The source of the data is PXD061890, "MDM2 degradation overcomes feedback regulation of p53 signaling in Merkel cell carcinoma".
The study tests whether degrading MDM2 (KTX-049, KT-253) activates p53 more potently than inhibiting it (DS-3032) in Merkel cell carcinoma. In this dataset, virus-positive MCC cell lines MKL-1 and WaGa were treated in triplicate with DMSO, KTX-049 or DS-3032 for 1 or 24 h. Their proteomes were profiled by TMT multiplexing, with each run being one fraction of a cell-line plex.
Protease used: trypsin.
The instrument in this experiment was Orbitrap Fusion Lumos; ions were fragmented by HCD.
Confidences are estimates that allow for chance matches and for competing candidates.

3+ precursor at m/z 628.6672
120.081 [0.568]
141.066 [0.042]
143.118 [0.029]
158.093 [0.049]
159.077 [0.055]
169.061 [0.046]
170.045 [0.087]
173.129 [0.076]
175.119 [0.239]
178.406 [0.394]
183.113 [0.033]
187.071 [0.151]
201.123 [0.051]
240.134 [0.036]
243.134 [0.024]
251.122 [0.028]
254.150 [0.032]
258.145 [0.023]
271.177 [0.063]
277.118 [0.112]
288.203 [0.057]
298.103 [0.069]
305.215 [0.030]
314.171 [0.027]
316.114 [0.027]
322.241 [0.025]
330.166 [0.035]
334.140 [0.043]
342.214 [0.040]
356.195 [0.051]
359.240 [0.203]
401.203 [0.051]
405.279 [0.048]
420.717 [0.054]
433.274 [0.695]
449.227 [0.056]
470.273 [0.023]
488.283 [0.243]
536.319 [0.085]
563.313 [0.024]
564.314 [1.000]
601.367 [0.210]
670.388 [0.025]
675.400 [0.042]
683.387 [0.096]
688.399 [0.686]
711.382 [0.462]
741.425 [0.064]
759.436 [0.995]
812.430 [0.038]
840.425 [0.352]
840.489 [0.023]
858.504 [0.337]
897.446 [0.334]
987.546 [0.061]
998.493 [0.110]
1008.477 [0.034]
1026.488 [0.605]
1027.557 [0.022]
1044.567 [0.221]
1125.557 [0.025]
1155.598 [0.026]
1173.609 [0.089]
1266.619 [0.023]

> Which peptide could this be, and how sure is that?
[+304.2071]-QMFEGEVASLEALR [confident, 99%]

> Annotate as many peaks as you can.
175.119 y1, 288.203 y2, 359.240 y3, 488.283 y4, 601.367 y5, 688.399 y6, 759.436 y7, 858.504 y8, 987.546 y9, 1044.567 y10, 1173.609 y11, 433.274 b1, 564.314 b2, 711.382 b3, 840.425 b4, 897.446 b5, 1026.488 b6, 1125.557 b7, 158.093 y1-NH3, 271.177 y2-NH3, 342.214 y3-NH3, 470.273 y4-H2O, 670.388 y6-H2O, 741.425 y7-H2O, 840.489 y8-H2O, 1155.598 y11-H2O, 1008.477 b6-H2O, 405.279 a1, 536.319 a2, 683.387 a3, 812.430 a4, 998.493 a6, 141.066 int AS-H2O, 159.077 int AS, 169.061 int EG-H2O, 173.129 int SL-CO, 183.113 int SL-H2O, 187.071 int EG, 201.123 int SL, 240.134 int VAS-H2O, 243.134 int LE, 258.145 int VAS, 277.118 int FE, 298.103 int EGE-H2O, 314.171 int LEA, 316.114 int EGE, 330.166 int SLE, 334.140 int FEG, 401.203 int ASLE, 120.081 imm. F, 305.215 whole tag

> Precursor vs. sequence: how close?
The computed m/z is 628.6667; the error is therefore +0.8 ppm.

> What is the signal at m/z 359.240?
The peak at m/z 359.240 is the ion y3, which here means the last 3 residues (ALR), charge 1+.

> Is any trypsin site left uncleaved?
Count: 0.

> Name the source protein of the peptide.
Fructosamine-3-kinase (FN3K, Q9H479), residues 50 to 63.